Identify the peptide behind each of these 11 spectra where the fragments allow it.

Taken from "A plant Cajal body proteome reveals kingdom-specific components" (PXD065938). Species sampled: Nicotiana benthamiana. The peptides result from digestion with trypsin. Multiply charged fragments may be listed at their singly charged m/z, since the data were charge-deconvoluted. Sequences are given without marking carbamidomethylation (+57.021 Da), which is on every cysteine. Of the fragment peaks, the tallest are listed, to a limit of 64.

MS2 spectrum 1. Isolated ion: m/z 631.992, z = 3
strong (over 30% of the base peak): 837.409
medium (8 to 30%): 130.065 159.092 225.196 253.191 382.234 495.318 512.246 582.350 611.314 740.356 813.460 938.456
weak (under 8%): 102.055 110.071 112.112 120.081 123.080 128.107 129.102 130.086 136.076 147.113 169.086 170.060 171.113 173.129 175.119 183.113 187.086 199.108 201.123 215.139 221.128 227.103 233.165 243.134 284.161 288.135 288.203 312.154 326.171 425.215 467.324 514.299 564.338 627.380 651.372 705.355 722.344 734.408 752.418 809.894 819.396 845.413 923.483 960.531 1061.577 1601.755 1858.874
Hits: {"[Delta:H(2)C(2)]-LLELSSTWTPEVSSYR": 0.90}
Bond coverage: 11 of 15
Labelled peaks:
| m/z | ion |
|---|---|
| 837.409 | y7 |
| 159.092 | imm(W) |
| 382.234 | b3 |
| 611.314 | y5 |
| 495.318 | b4 |
| 582.350 | b5 |
| 225.196 | a2 |
| 938.456 | y8 |
| 740.356 | y6 |
| 512.246 | y4 |
| 253.191 | b2 |
| 227.103 | int PE |
| 564.338 | b5-H2O |
| 199.108 | int TP |
| 752.418 | b7-H2O |
| 112.112 | a1 |
| 175.119 | y1 |
| 201.123 | int LS |
| 102.055 | imm(E) |
| 819.396 | y7-H2O |
| 651.372 | b6-H2O |
| 215.139 | int LE-CO |
| 136.076 | imm(Y) |
| 326.171 | int PEV |
| 183.113 | int LS-H2O |
| 288.135 | int TW |
| 243.134 | int LE |
| 467.324 | a4 |
| 425.215 | y3 |
| 171.113 | int TP-CO |
| 173.129 | int LS-CO |
| 722.344 | y6-H2O |

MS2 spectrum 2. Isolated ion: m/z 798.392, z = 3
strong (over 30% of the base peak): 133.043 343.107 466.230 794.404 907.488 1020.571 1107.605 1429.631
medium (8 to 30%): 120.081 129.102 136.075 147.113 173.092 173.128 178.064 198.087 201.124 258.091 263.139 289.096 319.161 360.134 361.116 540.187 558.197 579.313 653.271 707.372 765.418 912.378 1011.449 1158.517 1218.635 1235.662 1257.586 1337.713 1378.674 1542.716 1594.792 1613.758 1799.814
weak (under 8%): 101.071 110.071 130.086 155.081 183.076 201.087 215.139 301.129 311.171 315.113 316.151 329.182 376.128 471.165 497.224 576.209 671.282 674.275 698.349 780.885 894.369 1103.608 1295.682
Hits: {"TIFVGDLAADVTDYM[Oxidation]LQETFK": 0.40}
Labelled peaks:
| m/z | ion |
|---|---|
| 120.081 | imm(F) |
| 147.113 | y1 |
| 136.075 | imm(Y) |
| 129.102 | y1-H2O |
| 765.418 | y6 |
| 101.071 | imm(Q) |
| 130.086 | y1-NH3 |
| 215.139 | b2 |

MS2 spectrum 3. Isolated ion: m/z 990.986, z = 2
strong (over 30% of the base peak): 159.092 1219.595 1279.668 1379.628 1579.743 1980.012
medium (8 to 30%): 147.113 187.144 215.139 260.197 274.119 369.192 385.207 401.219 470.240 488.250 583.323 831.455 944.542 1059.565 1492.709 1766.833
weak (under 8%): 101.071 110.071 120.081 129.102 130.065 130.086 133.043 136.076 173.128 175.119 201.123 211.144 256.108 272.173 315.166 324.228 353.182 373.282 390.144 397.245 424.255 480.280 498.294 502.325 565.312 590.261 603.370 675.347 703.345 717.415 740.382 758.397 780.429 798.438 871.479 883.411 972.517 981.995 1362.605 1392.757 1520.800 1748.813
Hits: {"TLWSICCDLNNTELLK at M+1": 0.99}
Bond coverage: 14 of 15
Labelled peaks:
| m/z | ion |
|---|---|
| 1379.628 | y11 |
| 159.092 | imm(W) |
| 1579.743 | y13 |
| 1219.595 | y10 |
| 470.240 | b4-H2O |
| 215.139 | b2 |
| 1492.709 | y12 |
| 187.144 | a2 |
| 488.250 | b4 |
| 1059.565 | y9 |
| 831.455 | y7 |
| 147.113 | y1 |
| 401.219 | b3 |
| 274.119 | int WS |
| 944.542 | y8 |
| 260.197 | y2 |
| 583.323 | b5-H2O |
| 717.415 | y6 |
| 373.282 | y3 |
| 1362.605 | y11-NH3 |
| 256.108 | int WS-H2O |
| 603.370 | y5 |
| 129.102 | y1-H2O |
| 201.123 | int SI |
| 883.411 | y14²⁺ |
| 173.128 | int SI-CO |
| 1748.813 | y14-NH3 |
| 502.325 | y4 |
| 130.086 | y1-NH3 |
| 133.043 | imm(C(cam)) |

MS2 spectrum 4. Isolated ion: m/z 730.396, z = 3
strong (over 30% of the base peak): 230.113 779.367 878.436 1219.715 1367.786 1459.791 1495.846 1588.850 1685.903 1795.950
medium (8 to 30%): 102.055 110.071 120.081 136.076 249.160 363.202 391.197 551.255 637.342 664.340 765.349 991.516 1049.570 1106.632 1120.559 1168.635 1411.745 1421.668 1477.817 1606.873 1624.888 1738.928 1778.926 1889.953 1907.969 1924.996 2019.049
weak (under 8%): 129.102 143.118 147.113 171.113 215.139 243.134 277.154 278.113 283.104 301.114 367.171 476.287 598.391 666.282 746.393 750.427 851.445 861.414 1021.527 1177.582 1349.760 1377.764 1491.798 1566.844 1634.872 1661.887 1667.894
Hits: none found

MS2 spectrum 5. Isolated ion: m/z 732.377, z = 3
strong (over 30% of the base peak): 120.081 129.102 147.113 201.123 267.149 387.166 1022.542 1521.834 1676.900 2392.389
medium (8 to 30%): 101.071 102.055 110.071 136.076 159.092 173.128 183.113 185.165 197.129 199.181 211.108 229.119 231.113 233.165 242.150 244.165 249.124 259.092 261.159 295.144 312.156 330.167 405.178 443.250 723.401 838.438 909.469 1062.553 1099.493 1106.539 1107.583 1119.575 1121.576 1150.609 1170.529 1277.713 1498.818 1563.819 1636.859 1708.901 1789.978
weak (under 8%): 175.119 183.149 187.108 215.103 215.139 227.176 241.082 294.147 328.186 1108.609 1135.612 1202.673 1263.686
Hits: {"QVEEADPFGLDQFLTEVKK at M+2": 0.65}
Labelled peaks:
| m/z | ion |
|---|---|
| 120.081 | imm(F) |
| 1521.834 | y13 |
| 129.102 | y1-H2O |
| 147.113 | y1 |
| 102.055 | imm(E) |
| 101.071 | a1 |
| 1636.859 | y14 |
| 211.108 | b2-NH3 |
| 1277.713 | y11 |
| 312.156 | int TEV-H2O |
| 330.167 | int TEV |
| 443.250 | int LTEV |
| 1202.673 | y10-H2O |

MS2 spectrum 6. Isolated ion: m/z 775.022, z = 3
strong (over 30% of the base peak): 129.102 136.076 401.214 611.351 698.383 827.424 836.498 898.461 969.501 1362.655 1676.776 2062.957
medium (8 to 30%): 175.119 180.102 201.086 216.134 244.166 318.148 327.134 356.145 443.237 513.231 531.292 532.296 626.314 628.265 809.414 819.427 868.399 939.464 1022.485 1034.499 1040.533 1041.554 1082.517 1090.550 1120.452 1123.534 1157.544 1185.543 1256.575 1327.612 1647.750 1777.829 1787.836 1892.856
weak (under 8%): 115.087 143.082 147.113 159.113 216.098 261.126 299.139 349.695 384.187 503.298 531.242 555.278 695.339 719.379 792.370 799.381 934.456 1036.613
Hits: {"IM[Oxidation]GLDTPSGGNTSHGYYLPNGR": 0.65}
Labelled peaks:
| m/z | ion |
|---|---|
| 136.076 | imm(Y) |
| 1676.776 | y16 |
| 2062.957 | y20 |
| 1777.829 | y17 |
| 175.119 | y1 |
| 1892.856 | y18 |
| 443.237 | y4 |
| 318.148 | b3 |
| 939.464 | y8 |
| 719.379 | y6 |
| 261.126 | b2 |

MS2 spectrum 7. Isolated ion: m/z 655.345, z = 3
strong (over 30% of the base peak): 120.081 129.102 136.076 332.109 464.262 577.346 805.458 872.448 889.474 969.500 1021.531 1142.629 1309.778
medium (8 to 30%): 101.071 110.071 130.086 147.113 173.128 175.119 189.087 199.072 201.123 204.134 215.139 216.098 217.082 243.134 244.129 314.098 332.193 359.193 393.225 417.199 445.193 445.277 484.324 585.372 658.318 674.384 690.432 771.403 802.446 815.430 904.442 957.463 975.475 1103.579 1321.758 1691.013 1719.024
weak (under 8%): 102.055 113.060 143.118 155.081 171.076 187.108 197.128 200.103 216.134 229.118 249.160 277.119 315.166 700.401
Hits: {"QAFEISLADVSQTQLQGK at M+1": 0.99}
Bond coverage: 10 of 17
Labelled peaks:
| m/z | ion |
|---|---|
| 120.081 | imm(F) |
| 872.448 | y8-NH3 |
| 129.102 | y1-H2O |
| 889.474 | y8 |
| 975.475 | b9 |
| 674.384 | y6 |
| 147.113 | y1 |
| 101.071 | a1 |
| 204.134 | y2 |
| 658.318 | b6-H2O |
| 1103.579 | y10 |
| 802.446 | y7 |
| 957.463 | b9-H2O |
| 332.193 | y3 |
| 771.403 | b7-H2O |
| 445.277 | y4 |
| 130.086 | y1-NH3 |
| 187.108 | y2-NH3 |
| 102.055 | imm(E) |
| 200.103 | b2 |
| 315.166 | y3-NH3 |

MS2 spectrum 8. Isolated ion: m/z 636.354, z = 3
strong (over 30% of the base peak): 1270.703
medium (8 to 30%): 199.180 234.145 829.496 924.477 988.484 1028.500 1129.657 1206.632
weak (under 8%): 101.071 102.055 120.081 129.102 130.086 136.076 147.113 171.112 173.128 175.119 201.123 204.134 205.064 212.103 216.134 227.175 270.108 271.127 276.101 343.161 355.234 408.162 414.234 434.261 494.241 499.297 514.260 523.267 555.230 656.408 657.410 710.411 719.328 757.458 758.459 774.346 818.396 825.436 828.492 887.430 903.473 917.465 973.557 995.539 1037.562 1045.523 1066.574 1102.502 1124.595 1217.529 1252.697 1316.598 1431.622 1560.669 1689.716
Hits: {"IEPAPKLIQVVFQHCK": 0.85}
Bond coverage: 5 of 15 | Peptide ends: one end was not made by the enzyme
Labelled peaks:
| m/z | ion |
|---|---|
| 1028.500 | y8-NH3 |
| 129.102 | y1-H2O |
| 818.396 | y6 |
| 147.113 | y1 |
| 102.055 | imm(E) |
| 917.465 | y7 |
| 1045.523 | y8 |
| 120.081 | imm(F) |
| 719.328 | y5 |
| 101.071 | imm(Q) |
| 555.230 | y4-NH3 |
| 130.086 | y1-NH3 |
| 523.267 | y8²⁺ |

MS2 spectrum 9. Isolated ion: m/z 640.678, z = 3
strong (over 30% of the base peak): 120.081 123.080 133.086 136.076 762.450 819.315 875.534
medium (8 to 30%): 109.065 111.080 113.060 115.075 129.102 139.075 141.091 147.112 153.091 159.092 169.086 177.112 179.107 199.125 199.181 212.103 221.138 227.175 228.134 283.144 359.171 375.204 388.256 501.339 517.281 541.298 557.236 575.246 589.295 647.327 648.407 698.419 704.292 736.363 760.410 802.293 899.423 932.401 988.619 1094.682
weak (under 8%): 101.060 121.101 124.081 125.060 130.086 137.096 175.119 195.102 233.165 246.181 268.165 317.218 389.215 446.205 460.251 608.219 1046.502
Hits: {"[Delta:H(2)C(2)]-ANFSEEDLIINFIAAVK": 0.90}
Bond coverage: 15 of 16
Labelled peaks:
| m/z | ion |
|---|---|
| 819.315 | b7 |
| 120.081 | imm(F) |
| 875.534 | y8 |
| 762.450 | y7 |
| 932.401 | b8 |
| 359.171 | b3 |
| 648.407 | y6 |
| 212.103 | b2 |
| 388.256 | y4 |
| 129.102 | y1-H2O |
| 704.292 | b6 |
| 988.619 | y9 |
| 147.112 | y1 |
| 199.181 | int LI-CO |
| 501.339 | y5 |
| 575.246 | b5 |
| 557.236 | b5-H2O |
| 802.293 | b7-NH3 |
| 375.204 | int INF |
| 227.175 | int LI |
| 228.134 | int IN |
| 317.218 | y3 |
| 130.086 | y1-NH3 |
| 446.205 | b4 |
| 246.181 | y2 |

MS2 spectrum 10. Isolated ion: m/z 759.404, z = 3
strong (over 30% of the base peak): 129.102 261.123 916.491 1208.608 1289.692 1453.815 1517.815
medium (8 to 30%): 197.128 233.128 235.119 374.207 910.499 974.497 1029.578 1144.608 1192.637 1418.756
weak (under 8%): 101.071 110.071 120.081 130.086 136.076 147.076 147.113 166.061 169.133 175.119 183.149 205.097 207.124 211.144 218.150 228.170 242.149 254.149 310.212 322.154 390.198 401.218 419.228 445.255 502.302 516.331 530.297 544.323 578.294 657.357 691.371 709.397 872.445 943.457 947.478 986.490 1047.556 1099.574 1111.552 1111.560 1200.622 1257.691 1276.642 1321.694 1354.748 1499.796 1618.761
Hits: {"KKTFLIASNCHPQTIDICK at M+2": 0.45}
Labelled peaks:
| m/z | ion |
|---|---|
| 129.102 | b2²⁺ |
| 974.497 | y8 |
| 147.113 | y1 |
| 1111.560 | y9 |
| 120.081 | imm(F) |
| 502.302 | b9²⁺ |
| 101.071 | imm(Q) |
| 130.086 | y1-NH3 |
| 110.071 | imm(H) |

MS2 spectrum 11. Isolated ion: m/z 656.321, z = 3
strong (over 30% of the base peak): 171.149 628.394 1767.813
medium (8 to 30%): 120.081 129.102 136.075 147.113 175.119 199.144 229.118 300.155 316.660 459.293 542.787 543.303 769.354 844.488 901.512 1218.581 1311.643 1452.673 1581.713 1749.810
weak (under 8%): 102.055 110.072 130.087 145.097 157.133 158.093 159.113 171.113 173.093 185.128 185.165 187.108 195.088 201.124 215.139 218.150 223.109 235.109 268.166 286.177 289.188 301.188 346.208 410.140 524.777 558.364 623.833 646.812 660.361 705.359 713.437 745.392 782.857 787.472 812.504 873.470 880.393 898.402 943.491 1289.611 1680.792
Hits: {"VVSVEYALKDDDERGDR at M+1": 0.99}
Bond coverage: 8 of 16
Labelled peaks:
| m/z | ion |
|---|---|
| 1767.813 | y15 |
| 171.149 | a2 |
| 1581.713 | y13 |
| 1452.673 | y12 |
| 175.119 | y1 |
| 1749.810 | y15-H2O |
| 136.075 | imm(Y) |
| 199.144 | b2 |
| 229.118 | int VE |
| 1218.581 | y10 |
| 316.660 | y5²⁺ |
| 1289.611 | y11 |
| 1680.792 | y14 |
| 201.124 | int VE-CO |
| 158.093 | y1-NH3 |
| 235.109 | int YA |
| 187.108 | int VS |
| 159.113 | int VS-CO |
| 157.133 | int AL-CO |
| 268.166 | b3-H2O |
| 185.128 | int AL |
| 782.857 | y13-NH3²⁺ |
| 286.177 | b3 |
| 102.055 | imm(E) |